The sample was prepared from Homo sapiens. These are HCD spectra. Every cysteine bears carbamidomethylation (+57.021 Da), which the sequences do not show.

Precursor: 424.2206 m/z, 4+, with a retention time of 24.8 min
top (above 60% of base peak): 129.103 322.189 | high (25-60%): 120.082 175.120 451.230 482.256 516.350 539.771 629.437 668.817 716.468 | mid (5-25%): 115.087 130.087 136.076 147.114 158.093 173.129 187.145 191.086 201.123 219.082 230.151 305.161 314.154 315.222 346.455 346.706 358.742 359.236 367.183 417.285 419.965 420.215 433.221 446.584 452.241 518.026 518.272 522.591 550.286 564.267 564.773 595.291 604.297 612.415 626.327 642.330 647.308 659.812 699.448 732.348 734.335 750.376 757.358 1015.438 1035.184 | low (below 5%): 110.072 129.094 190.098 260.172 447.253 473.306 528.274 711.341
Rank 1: KTKEEDGREAVEFR
Estimated confidence: 0.99
Molecular formula: C71H116N22O26; Calculated mass: 1692.8431 Da; Backbone bonds with an ion: 10 of 13; Protein match: Proton-activated chloride channel (PACC1, Q9H813); Species: Homo sapiens; Order taken from the database: G7-R8, E9-V11
Peaks accounted for:
322.189 y2
482.256 y8 2+
668.817 y11 2+
175.120 y1
451.230 y3
120.082 immonium F
539.771 y9 2+
659.812 y11-H2O 2+
604.297 y10 2+
305.161 y2-NH3
433.221 y3-H2O
522.591 y13 3+
230.151 b2
158.093 y1-NH3
419.965 parent-NH3 4+
750.376 y6
564.773 b10-NH3 2+ isotope
564.267 b10-NH3 2+
595.291 y10-H2O 2+
367.183 y6-NH3 2+